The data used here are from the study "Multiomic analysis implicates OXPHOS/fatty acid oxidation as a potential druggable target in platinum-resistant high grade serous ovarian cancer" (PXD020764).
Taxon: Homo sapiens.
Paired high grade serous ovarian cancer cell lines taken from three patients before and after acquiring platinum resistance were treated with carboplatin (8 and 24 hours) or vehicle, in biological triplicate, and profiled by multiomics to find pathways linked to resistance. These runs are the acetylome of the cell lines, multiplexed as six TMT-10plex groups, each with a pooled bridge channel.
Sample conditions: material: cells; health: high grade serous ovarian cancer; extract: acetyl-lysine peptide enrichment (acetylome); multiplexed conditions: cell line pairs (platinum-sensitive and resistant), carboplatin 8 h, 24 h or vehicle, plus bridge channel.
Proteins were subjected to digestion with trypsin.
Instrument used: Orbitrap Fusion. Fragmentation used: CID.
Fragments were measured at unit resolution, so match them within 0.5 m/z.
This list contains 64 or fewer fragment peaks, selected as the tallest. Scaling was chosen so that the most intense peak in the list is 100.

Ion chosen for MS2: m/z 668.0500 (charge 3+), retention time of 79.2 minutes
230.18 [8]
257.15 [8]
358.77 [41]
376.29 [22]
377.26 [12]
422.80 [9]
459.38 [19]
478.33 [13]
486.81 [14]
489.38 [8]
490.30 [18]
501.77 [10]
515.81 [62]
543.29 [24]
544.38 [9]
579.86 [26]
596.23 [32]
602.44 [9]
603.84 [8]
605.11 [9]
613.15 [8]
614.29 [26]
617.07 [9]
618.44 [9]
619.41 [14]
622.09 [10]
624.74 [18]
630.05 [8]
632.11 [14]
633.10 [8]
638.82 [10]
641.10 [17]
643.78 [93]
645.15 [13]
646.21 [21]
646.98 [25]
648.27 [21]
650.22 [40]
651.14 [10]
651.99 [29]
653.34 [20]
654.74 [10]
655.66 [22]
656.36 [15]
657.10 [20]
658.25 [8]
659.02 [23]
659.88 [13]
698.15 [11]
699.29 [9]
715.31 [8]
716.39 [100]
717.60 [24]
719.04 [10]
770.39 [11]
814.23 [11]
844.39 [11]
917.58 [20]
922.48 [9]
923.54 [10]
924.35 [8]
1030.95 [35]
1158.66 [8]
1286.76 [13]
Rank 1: [TMT6plex]-QLK[Acetyl]EFIQQPENK[TMT6plex] (confidence 99%)
Mods: a TMT 6/10/11-plex tag on the N-terminus, acetylation on K3 and a TMT 6/10/11-plex tag on K12
Elemental formula: C85[13C]8H150N20[15N]2O26
Calculated monoisotopic mass: 2001.1301 Da
Precursor error: -0.9 ppm
Matched intensity: 44%
Backbone bonds with an ion: 8 of 11
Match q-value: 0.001
Protein match: Serine/threonine-protein kinase SMG1 (SMG1, Q96Q15)
Precursor neutral mass: 2001.128 Da
Order not fixed by the main ion series: Q1-E4
Peak annotations: {"y(1)": 376.29, "y(2)": 490.30, "y(3)": 619.41, "y(4)": 716.39, "y(4)(2+)": 358.77, "y(5)": 844.39, "y(5)(2+)": 422.80, "y(6)(2+)": 486.81, "y(7)(2+)": 543.29, "y(8)(2+)": 617.07, "b(4)": 770.39, "b(5)": 917.58, "b(5)(2+)": 459.38, "b(6)(2+)": 515.81, "b(7)": 1158.66, "b(7)(2+)": 579.86, "b(8)": 1286.76, "b(8)(2+)": 643.78, "b(11)(2+) or y(11)-H2O(2+)": 814.23}